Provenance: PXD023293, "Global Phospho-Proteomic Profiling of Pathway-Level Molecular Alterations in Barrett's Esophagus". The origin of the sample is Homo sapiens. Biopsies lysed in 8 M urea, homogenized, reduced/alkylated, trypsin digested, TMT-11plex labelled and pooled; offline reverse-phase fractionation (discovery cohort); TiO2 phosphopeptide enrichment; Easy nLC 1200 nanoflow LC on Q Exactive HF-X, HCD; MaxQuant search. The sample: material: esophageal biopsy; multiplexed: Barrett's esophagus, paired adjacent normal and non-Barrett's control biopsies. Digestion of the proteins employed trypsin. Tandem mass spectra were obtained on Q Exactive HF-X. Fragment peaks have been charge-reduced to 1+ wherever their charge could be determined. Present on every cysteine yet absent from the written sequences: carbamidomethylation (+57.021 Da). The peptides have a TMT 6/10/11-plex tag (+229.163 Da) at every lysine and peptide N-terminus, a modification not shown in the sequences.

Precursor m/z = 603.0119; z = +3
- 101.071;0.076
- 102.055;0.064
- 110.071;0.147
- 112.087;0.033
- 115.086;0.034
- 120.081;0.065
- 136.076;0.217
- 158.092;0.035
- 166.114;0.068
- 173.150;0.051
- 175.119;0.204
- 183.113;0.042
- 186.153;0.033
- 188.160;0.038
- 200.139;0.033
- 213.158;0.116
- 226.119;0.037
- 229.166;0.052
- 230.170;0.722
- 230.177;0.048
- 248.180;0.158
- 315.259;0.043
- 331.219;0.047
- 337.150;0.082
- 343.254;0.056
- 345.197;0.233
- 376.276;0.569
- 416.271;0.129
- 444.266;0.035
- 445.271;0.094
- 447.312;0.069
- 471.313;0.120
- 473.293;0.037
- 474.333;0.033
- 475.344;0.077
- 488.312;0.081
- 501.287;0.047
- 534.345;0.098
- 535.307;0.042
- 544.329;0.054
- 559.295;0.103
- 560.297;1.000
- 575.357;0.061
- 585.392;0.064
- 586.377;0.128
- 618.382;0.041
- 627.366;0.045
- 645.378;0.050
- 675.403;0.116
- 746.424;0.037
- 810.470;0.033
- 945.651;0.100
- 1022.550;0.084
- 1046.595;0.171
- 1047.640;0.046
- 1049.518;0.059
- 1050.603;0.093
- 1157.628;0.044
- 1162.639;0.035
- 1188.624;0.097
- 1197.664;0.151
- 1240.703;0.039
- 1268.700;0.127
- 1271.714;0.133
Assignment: SVQTTLQTDEVK
Reliability: very high
Theoretical neutral mass: 1806.0140 Da
Precursor mass error: -0.1 ppm
Matched intensity: 28%
Cleavages seen: 6 of 11
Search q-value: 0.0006
Precursor neutral mass: 1806.014 Da
Residues whose order the peaks leave open: S1-V2, L6-E10
Fragment assignments:
- 101.071;0.076 (imm. Q)
- 102.055;0.064 (imm. E)
- 110.071;0.147 (?)
- 112.087;0.033 (?)
- 115.086;0.034 (?)
- 120.081;0.065 (?)
- 136.076;0.217 (?)
- 158.092;0.035 (?)
- 166.114;0.068 (?)
- 173.150;0.051 (?)
- 175.119;0.204 (?)
- 183.113;0.042 (?)
- 186.153;0.033 (?)
- 188.160;0.038 (?)
- 200.139;0.033 (?)
- 213.158;0.116 (?)
- 226.119;0.037 (?)
- 229.166;0.052 (?)
- 230.170;0.722 (cleaved tag)
- 230.177;0.048 (?)
- 248.180;0.158 (?)
- 315.259;0.043 (?)
- 331.219;0.047 (?)
- 337.150;0.082 (?)
- 343.254;0.056 (?)
- 345.197;0.233 (?)
- 376.276;0.569 (y1)
- 416.271;0.129 (b2)
- 444.266;0.035 (?)
- 445.271;0.094 (?)
- 447.312;0.069 (?)
- 471.313;0.120 (?)
- 473.293;0.037 (?)
- 474.333;0.033 (?)
- 475.344;0.077 (y2)
- 488.312;0.081 (?)
- 501.287;0.047 (?)
- 534.345;0.098 (?)
- 535.307;0.042 (?)
- 544.329;0.054 (b3)
- 559.295;0.103 (?)
- 560.297;1.000 (?)
- 575.357;0.061 (?)
- 585.392;0.064 (?)
- 586.377;0.128 (y3-H2O)
- 618.382;0.041 (?)
- 627.366;0.045 (b4-H2O)
- 645.378;0.050 (b4)
- 675.403;0.116 (?)
- 746.424;0.037 (b5)
- 810.470;0.033 (?)
- 945.651;0.100 (?)
- 1022.550;0.084 (?)
- 1046.595;0.171 (?)
- 1047.640;0.046 (?)
- 1049.518;0.059 (?)
- 1050.603;0.093 (?)
- 1157.628;0.044 (?)
- 1162.639;0.035 (?)
- 1188.624;0.097 (?)
- 1197.664;0.151 (?)
- 1240.703;0.039 (?)
- 1268.700;0.127 (?)
- 1271.714;0.133 (?)